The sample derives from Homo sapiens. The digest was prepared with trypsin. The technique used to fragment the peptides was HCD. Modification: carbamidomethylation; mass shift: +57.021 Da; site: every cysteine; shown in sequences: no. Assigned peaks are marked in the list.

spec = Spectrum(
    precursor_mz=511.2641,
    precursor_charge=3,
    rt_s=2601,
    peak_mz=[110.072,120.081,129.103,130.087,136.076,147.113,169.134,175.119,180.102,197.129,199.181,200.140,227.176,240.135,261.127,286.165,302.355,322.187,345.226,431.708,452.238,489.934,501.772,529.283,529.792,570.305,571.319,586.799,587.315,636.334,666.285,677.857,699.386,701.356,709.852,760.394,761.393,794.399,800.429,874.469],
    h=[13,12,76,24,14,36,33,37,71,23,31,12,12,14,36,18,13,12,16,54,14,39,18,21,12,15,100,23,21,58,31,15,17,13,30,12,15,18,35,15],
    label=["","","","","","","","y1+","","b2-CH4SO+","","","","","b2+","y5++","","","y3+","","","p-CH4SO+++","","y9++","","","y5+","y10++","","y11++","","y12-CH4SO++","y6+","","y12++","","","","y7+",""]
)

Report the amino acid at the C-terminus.
Arginine, symbol R.

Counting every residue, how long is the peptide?
Residue count: 13.

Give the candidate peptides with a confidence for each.
#1 LM(+15.99)VDEKTQPEGLR [0.99]

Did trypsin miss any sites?
1 missed, following K6.